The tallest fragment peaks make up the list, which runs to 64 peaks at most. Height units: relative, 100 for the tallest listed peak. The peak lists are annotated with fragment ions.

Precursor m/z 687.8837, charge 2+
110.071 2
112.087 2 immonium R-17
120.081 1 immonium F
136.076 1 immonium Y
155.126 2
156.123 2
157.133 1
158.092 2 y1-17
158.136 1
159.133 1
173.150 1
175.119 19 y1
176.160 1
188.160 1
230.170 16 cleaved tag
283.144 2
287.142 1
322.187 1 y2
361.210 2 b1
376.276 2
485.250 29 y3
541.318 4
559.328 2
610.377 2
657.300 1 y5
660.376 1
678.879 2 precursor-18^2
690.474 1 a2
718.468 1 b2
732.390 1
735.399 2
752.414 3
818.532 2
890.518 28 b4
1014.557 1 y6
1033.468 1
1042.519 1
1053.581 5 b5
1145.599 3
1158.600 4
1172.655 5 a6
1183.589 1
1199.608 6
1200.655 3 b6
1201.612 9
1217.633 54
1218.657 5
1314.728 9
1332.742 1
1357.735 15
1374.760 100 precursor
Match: [+229.1629]-MK[+229.1629]GDYFR
Estimated confidence: 0.98
Could also be: none close
Molecular formula: C57[13C]8H101N13[15N]2O15S | Precursor mass error: -0.2 ppm | Cleavages seen: 5 of 6 | Neutral mass: 1373.753 Da

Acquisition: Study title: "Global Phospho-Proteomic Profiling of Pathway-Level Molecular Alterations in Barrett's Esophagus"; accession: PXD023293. This sample is of Homo sapiens origin. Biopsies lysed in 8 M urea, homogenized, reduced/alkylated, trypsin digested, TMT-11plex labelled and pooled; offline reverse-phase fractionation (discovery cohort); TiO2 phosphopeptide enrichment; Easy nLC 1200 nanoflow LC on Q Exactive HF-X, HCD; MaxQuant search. Conditions of this sample: material: esophageal biopsy; multiplexed: Barrett's esophagus, paired adjacent normal and non-Barrett's control biopsies. The proteins were cleaved with trypsin. For these measurements the instrument was Q Exactive HF-X. Fragment m/z values are singly charged equivalents where a charge could be assigned, and as recorded otherwise.